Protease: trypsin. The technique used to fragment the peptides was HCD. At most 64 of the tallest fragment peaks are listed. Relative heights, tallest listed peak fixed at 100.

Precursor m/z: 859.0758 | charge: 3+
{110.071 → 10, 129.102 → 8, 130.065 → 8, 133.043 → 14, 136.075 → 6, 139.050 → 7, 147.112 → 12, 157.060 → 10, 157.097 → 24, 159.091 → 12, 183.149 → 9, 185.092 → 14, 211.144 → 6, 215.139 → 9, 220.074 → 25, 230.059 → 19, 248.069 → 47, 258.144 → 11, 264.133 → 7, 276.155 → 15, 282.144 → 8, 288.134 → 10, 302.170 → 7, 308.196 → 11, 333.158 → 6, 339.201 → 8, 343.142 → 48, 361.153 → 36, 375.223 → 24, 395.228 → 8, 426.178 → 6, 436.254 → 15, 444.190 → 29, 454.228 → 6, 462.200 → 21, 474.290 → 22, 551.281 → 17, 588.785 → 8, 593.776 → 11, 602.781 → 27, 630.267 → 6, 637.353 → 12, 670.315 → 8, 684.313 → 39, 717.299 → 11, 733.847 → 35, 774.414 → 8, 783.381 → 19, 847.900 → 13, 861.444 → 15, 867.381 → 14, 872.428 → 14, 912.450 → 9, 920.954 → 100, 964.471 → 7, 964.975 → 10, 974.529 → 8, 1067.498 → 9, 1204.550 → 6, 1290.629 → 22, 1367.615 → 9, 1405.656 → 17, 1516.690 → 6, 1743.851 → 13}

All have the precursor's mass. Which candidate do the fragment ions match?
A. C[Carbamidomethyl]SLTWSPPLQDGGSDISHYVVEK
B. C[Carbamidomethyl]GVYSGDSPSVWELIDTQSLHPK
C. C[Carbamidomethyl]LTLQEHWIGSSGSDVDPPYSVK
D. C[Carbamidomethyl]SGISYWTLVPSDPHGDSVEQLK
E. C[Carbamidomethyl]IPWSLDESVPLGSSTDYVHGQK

(A)

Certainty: almost certain, 99%
Identified fragments: 920.954 y17++, 343.142 b3-H2O, 248.069 b2, 361.153 b3, 444.190 b4-H2O, 220.074 a2, 157.097 internal-SP-CO, 375.223 y3, 474.290 y4, 1290.629 y12, 462.200 b4, 230.059 b2-H2O, 1405.656 y13, 551.281 internal-PPLQD, 861.444 y7, 436.254 internal-PPLQ, 276.155 y2, 872.428 y16++, 185.092 internal-SP, 133.043 a1, 1743.851 y16, 159.091 imm(W), 637.353 y5, 147.112 y1, 258.144 y2-H2O, 717.299 b6-H2O, 308.196 internal-PPL, 288.134 internal-TW, 110.071 imm(H), 964.975 y18++ isotope, 912.450 y17-NH3++, 215.139 internal-LT, 183.149 internal-PL-CO, 774.414 y6, 339.201 internal-PLQ, 974.529 y8, 129.102 y1-H2O, 395.228 internal-SPPL, 282.144 internal-SPP, 302.170 internal-SLT, 964.471 y18++, 264.133 internal-SPP-H2O, 630.267 b5-H2O, 211.144 internal-PL, 333.158 a3, 136.075 imm(Y), 1516.690 y14-NH3, 454.228 internal-PLQD